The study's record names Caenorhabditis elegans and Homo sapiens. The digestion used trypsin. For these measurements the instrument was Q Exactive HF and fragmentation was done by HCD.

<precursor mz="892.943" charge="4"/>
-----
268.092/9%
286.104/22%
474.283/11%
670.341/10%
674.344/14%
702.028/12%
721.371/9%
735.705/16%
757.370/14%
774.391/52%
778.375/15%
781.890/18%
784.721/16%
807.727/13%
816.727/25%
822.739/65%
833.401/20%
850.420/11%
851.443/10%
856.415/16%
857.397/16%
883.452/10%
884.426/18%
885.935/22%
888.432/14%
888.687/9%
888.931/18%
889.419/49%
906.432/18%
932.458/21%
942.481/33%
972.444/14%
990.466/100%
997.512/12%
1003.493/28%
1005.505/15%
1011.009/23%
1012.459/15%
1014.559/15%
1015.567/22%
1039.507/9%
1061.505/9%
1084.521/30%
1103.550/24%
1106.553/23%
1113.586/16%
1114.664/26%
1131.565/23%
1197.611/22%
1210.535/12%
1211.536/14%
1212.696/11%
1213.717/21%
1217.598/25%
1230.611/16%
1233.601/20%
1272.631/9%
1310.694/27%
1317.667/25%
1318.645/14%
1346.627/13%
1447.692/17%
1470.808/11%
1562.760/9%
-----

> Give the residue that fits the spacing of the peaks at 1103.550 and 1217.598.
Peak-to-peak difference 114.048; matches asparagine (N), residue mass 114.043.

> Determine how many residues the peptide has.
The peptide is 30 residues long.

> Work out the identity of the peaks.
  474.283 y3 +WIR
  774.391 y6 +GNE
  889.419 y7 +D
  990.466 y8 +T
  1103.550 y9 +I
  1217.598 y10 +N
  1346.627 y11 +E
  1447.692 y12 +T
  1061.505 y18^2+
  856.415 b7
  1084.521 b9 +VE
  1197.611 b10 +L
  1310.694 b11 +I
  1562.760 b13 +HD
  781.890 b13^2+
  850.420 b14^2+ +H
  885.935 b15^2+ +A
  942.481 b16^2+ +L
  1011.009 b17^2+ +H
  674.344 b17^3+
  784.721 b20^3+ +TTE
  1233.601 b21^2+ +N
  822.739 b21^3+
  932.458 b24^3+ +ITD
  757.370 y6-NH3
  972.444 y8-H2O
  888.432 parent-H2O^4+
  888.687 parent-NH3^4+
  888.931 parent-NH3^4+ M+1

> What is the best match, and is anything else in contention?
VLEQDRDVELIHDHALHTTENITDGNEWIR
Conf.: firm

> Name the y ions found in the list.
y3, y6, y7, y8, y9, y10, y11, y12 and y18.

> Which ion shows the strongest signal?
m/z 990.466 is due to y8, that is, the last 8 residues (TDGNEWIR), charge 1+.